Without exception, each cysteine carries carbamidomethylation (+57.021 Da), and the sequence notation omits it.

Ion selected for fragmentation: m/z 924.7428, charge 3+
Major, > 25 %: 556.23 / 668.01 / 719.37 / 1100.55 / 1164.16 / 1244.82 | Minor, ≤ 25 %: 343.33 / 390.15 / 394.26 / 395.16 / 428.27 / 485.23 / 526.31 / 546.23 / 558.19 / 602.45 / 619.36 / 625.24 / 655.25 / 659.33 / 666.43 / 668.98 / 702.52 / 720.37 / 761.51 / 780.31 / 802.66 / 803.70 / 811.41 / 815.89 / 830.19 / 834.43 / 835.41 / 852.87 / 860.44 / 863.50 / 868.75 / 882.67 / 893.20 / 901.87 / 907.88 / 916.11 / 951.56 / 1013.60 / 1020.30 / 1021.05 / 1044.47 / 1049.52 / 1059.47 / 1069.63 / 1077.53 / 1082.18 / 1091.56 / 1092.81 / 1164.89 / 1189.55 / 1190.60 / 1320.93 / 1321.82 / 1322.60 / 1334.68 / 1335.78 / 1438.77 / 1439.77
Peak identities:
y10	1100.55
y11^2 +H	619.36
y12 +P	1334.68
y12^2	668.01
y16^2	852.87
y19^2 +GFM	1020.30
y22^2 +GAC	1164.16
b14	1438.77
b14^2	719.37
b4-H2O	428.27
b6-H2O	556.23
b5-H2O or y4-H2O	485.23
y12 M+1	1335.78
b14 M+1	1439.77
Peptide: EGVCGACGFMVNGVPHGPLDNTPACR - 90%
Intensity explained: 37%
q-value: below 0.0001
Precursor neutral mass: 2771.207 Da
Residues whose order the peaks leave open: E1-C4, G5-C7, G8-M10, V11-V14, G17-R26

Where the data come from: The sample under study is from Cutibacterium granulosum DSM 20700. Proteolytic enzyme: trypsin. Measured on Orbitrap Fusion Lumos (CID). The fragment scans are low resolution (about ±0.5 m/z).